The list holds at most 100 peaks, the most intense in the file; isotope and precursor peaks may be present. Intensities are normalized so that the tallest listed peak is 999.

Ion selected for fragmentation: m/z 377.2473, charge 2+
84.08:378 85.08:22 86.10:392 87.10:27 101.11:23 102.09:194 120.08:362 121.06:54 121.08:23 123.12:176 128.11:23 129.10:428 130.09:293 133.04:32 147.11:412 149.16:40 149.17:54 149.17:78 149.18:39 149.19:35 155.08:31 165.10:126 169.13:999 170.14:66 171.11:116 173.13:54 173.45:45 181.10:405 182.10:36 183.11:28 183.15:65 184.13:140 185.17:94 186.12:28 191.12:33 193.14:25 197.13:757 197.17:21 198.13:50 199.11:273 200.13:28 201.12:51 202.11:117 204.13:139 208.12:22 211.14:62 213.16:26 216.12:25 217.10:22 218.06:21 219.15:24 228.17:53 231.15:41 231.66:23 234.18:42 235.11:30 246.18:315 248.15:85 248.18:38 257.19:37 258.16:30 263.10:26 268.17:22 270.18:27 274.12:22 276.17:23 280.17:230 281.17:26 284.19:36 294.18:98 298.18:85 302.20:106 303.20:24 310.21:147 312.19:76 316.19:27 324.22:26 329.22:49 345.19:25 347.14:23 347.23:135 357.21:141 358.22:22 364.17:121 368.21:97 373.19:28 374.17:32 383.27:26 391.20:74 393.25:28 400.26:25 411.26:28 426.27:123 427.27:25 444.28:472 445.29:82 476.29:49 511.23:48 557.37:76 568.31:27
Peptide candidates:
1. PVIPTVK (confidence 0.99)
Mods: none
Explained intensity: 68%
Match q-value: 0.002
Protein: Putative enoyl-[acyl-carrier-protein] reductase II (fabI, D5RC53)
Neutral mass: 752.480 Da
Residues the ladder does not order: P1-V2
Fragment assignments: K-NH3 immonium = 84.08 | K-NH3 immonium isotope = 85.08 | L/I immonium = 86.10 | L/I immonium isotope = 87.10 | K immonium = 101.11 | y1-H2O = 129.10 | y1-NH3 = 130.09 | y1 = 147.11 | a2 = 169.13 | a2 isotope = 170.14 | internal PT-CO = 171.11 | internal TV-CO = 173.13 | internal PT-H2O = 181.10 | internal PT-H2O isotope = 182.10 | internal TV-H2O = 183.11 | internal IP-CO = 183.15 | internal VI-CO = 185.17 | b2 = 197.13 | b2 isotope = 198.13 | internal PT = 199.11 | internal TV = 201.12 | internal IP = 211.14 | internal VI = 213.16 | y2-H2O = 228.17 | y2 = 246.18 | y5-H2O(2+) = 270.18 | internal PTV-H2O = 280.17 | internal PTV-H2O isotope = 281.17 | internal IPT-H2O = 294.18 | internal PTV = 298.18 | b3 = 310.21 | internal IPT = 312.19 | y3-H2O = 329.22 | y3 = 347.23 | internal VIPT = 411.26 | y4-H2O = 426.27 | y4-H2O isotope = 427.27 | y4 = 444.28 | y4 isotope = 445.29 | y5 = 557.37

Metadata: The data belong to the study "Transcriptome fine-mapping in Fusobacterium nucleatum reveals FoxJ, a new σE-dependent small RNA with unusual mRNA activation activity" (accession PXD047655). The sample is from Fusobacterium nucleatum subsp. nucleatum ATCC 23726. Recorded for this sample: strain: ATCC 23726; material: cells; genome: NZ_CP028109.1. Peptides were generated by digestion with trypsin. The measurements used Orbitrap Fusion as the mass spectrometer and HCD for fragmentation.